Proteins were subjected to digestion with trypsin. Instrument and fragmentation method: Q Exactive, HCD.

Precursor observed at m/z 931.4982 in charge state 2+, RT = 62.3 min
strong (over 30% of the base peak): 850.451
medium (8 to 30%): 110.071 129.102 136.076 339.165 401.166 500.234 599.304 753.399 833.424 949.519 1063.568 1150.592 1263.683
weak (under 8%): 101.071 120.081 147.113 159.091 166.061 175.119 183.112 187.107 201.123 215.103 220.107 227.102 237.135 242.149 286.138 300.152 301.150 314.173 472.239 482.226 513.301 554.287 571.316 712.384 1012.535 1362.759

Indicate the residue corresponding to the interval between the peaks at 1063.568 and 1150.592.
gap=87.024; residue=serine (S); residue mass=87.032

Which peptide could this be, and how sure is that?
DGIDVVLSNVPPPQQQR
Confidence in the match: high, 90%
Alternative assignments: none in contention

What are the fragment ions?
175.12 = y1, 753.40 = y6, 850.45 = y7, 949.52 = y8, 1063.57 = y9, 1150.59 = y10, 1263.68 = y11, 1362.76 = y12, 286.14 = b3, 401.17 = b4, 500.23 = b5, 599.30 = b6, 712.38 = b7, 1012.54 = b10, 833.42 = y7-NH3, 482.23 = b5-H2O, 472.24 = a5, 183.11 = internal LS-H2O, 187.11 = internal DV-CO, 201.12 = internal LS, 215.10 = internal DV, 301.15 = internal SNV, 314.17 = internal DVV, 101.07 = Imm-Q

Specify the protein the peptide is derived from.
LD18192p (B3DNL8), residues 439 to 455; the same sequence is also encoded elsewhere (other genes: 1).

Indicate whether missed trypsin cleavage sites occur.
No missed sites.